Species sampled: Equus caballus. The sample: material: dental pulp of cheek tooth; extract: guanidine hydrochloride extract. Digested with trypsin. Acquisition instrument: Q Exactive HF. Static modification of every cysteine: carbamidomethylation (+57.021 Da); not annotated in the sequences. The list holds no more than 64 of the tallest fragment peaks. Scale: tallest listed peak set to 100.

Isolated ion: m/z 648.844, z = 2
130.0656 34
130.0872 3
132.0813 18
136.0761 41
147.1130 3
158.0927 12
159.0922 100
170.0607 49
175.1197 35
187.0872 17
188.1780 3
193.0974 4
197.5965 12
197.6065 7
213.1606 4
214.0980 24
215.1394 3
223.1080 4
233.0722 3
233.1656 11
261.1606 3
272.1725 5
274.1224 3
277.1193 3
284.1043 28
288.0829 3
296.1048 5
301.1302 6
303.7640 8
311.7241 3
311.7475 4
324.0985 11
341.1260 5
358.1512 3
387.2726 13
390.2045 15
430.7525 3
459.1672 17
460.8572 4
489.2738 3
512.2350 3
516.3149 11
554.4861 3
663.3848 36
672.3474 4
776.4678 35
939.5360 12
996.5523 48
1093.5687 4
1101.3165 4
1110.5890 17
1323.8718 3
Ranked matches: {"WNGYLFELVR": "99%"}
Modifications: none
Calculated mass: 1295.6663 Da
Intensity explained: 62%
Cleavages seen: 8 of 9
Protein match: Histidine-rich glycoprotein (hrg, A0A915VF08)
Species: Equus caballus
Ions assigned: 136.0761 -> immonium Y; 158.0927 -> y1-17; 159.0922 -> immonium W; 175.1197 -> y1; 213.1606 -> int LV; 233.1656 -> int LF-28; 261.1606 -> int LF; 277.1193 -> int FE; 284.1043 -> b2-17; 301.1302 -> b2; 341.1260 -> b3-17; 358.1512 -> b3; 387.2726 -> y3; 390.2045 -> int LFE; 489.2738 -> int FELV; 516.3149 -> y4; 663.3848 -> y5; 776.4678 -> y6; 939.5360 -> y7; 996.5523 -> y8; 1093.5687 -> y9-17; 1110.5890 -> y9